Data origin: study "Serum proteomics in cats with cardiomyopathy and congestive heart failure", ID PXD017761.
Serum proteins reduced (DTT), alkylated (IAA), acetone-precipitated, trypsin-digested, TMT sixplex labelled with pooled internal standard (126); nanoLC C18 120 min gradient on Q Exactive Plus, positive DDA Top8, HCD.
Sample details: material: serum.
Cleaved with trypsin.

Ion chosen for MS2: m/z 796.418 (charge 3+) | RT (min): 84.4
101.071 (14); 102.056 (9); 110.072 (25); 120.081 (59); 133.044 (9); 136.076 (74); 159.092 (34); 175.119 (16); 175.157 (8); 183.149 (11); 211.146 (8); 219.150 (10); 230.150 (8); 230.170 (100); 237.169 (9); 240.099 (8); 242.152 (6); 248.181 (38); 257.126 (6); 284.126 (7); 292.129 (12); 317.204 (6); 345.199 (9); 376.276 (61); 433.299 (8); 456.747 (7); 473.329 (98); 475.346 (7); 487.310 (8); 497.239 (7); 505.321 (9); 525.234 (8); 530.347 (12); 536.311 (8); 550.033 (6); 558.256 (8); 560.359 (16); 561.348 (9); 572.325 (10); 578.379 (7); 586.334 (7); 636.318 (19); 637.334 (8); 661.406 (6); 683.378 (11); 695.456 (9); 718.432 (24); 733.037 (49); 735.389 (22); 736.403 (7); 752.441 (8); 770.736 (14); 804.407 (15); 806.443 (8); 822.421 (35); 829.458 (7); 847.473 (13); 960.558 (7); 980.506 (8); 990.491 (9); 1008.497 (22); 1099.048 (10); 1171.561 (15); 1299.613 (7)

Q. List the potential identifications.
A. [TMT6plex]-YNEVSWYQQLEGTSPK[TMT6plex]
Reliability: 0.99
Runners-up: none

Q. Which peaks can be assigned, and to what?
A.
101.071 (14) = imm(Q); 102.056 (9) = imm(E); 110.072 (25) = ?; 120.081 (59) = ?; 133.044 (9) = ?; 136.076 (74) = imm(Y); 159.092 (34) = imm(W); 175.119 (16) = ?; 175.157 (8) = ?; 183.149 (11) = ?; 211.146 (8) = ?; 219.150 (10) = ?; 230.150 (8) = ?; 230.170 (100) = intact tag; 237.169 (9) = y2 2+; 240.099 (8) = ?; 242.152 (6) = internal-QL; 248.181 (38) = ?; 257.126 (6) = internal-QQ; 284.126 (7) = ?; 292.129 (12) = internal-YQ; 317.204 (6) = ?; 345.199 (9) = ?; 376.276 (61) = y1; 433.299 (8) = ?; 456.747 (7) = ?; 473.329 (98) = y2; 475.346 (7) = ?; 487.310 (8) = ?; 497.239 (7) = ?; 505.321 (9) = ?; 525.234 (8) = ?; 530.347 (12) = ?; 536.311 (8) = ?; 550.033 (6) = ?; 558.256 (8) = ?; 560.359 (16) = y3; 561.348 (9) = ?; 572.325 (10) = ?; 578.379 (7) = ?; 586.334 (7) = ?; 636.318 (19) = b3; 637.334 (8) = ?; 661.406 (6) = y4; 683.378 (11) = ?; 695.456 (9) = ?; 718.432 (24) = y5; 733.037 (49) = ?; 735.389 (22) = b4; 736.403 (7) = ?; 752.441 (8) = ?; 770.736 (14) = ?; 804.407 (15) = b5-H2O; 806.443 (8) = ?; 822.421 (35) = b5; 829.458 (7) = y6-H2O; 847.473 (13) = y6; 960.558 (7) = y7; 980.506 (8) = a6; 990.491 (9) = b6-H2O; 1008.497 (22) = b6; 1099.048 (10) = ?; 1171.561 (15) = b7; 1299.613 (7) = b8

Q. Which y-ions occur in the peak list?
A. y1, y2, y3, y4, y5, y6 and y7.

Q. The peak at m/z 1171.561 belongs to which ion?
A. The identity of the m/z 1171.561 peak is b7: the first 7 residues (YNEVSWY), charge 1+.

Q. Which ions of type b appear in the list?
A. b3, b4, b5, b6, b7 and b8.

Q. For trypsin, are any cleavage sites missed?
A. None.